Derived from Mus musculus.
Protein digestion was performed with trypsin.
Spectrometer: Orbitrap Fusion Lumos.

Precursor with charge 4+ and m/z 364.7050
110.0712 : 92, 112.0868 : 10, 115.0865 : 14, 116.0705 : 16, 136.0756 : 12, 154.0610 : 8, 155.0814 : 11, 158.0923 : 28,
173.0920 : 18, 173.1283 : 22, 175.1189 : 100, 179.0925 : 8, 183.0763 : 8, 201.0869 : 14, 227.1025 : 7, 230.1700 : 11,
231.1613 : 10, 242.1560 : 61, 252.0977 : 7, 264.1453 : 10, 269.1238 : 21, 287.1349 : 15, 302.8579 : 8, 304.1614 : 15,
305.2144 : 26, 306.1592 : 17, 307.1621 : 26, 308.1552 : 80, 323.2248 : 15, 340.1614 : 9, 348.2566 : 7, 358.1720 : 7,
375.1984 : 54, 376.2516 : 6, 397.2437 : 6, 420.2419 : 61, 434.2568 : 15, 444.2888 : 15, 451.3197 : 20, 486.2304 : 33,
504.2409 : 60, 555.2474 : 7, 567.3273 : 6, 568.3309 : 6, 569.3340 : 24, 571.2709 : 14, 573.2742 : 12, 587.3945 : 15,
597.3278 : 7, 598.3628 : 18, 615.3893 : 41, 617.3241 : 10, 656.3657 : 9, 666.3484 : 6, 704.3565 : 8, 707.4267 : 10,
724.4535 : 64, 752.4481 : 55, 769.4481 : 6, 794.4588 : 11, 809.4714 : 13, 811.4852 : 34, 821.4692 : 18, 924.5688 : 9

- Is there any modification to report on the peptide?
  Yes, the following: a TMTpro tag on the N-terminus.

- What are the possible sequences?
  [+304.2071]-RPGHSLEAER (prob. 99%)

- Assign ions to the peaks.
  110.0712,imm(H)
112.0868,imm(R-17)
155.0814,internal PG
158.0923,y1-17
173.0920,internal EA-28
175.1189,y1
183.0763,internal EA-18
201.0869,internal EA
231.1613,b1^2+
287.1349,y2-17
304.1614,y2
305.2144,intact tag
358.1720,y3-17
375.1984,y3
420.2419,b5^2+
486.2304,y4-18
504.2409,y4
587.3945,a3
598.3628,b3-17
615.3893,b3
617.3241,y5
704.3565,y6
724.4535,a4
752.4481,b4
821.4692,b5-18